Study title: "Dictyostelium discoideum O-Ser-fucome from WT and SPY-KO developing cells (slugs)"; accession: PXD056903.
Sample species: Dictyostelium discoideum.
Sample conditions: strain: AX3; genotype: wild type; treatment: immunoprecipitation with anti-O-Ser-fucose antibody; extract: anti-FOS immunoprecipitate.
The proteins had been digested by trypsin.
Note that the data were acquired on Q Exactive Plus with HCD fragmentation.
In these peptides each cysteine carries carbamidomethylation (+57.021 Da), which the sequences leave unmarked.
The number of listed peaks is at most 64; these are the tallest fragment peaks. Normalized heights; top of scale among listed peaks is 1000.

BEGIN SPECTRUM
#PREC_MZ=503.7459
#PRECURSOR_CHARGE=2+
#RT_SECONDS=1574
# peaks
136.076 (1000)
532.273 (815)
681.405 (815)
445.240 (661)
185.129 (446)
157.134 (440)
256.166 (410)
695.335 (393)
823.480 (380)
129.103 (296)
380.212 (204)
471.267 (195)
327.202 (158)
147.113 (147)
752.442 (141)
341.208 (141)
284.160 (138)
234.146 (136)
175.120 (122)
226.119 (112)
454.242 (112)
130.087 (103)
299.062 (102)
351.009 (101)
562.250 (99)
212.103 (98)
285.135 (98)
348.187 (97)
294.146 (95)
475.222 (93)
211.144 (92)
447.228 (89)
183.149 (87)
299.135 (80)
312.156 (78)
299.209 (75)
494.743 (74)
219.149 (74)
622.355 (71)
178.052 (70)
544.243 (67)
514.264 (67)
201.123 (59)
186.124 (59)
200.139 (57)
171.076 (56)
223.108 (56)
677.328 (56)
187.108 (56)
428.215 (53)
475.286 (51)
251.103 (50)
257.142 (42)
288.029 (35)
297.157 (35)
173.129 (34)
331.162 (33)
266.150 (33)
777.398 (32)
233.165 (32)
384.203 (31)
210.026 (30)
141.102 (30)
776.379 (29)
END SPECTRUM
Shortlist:
1. (-17.03)-QSIYSPNSK | 99%
Mods: cyclisation to pyroglutamate on the N-terminus
Chemical formula: C44H67N11O16
Calculated monoisotopic mass: 1005.4767 Da
Precursor error: +0.5 ppm
Explained intensity: 49%
Taxon: Dictyostelium discoideum
Precursor neutral mass: 1005.477 Da
Order not fixed by the main ion series: Q1-I3
Marked peaks: 147.113 -> y1; 234.146 -> y2; 348.187 -> y3; 445.240 -> y4; 532.273 -> y5; 695.335 -> y6; 312.156 -> b3; 475.222 -> b4; 562.250 -> b5; 129.103 -> y1-H2O; 130.087 -> y1-NH3; 331.162 -> y3-NH3; 428.215 -> y4-NH3; 514.264 -> y5-H2O; 677.328 -> y6-H2O; 294.146 -> b3-H2O; 544.243 -> b5-H2O; 171.076 -> a2; 284.160 -> a3; 494.743 -> precursor-H2O++; 173.129 -> internal SI-CO; 201.123 -> internal SI; 212.103 -> internal PN; 223.108 -> internal YS-CO; 251.103 -> internal YS; 299.135 -> internal SPN; 136.076 -> immonium Y
Probable second peptide in the scan: AIAAPLPQAR, charge 2, m/z 504.30; its peaks: 175.120 -> y1; 185.129 -> b2; 256.166 -> b3; 327.202 -> b4; 471.267 -> y4; 681.405 -> y6; 752.442 -> y7; 823.480 -> y8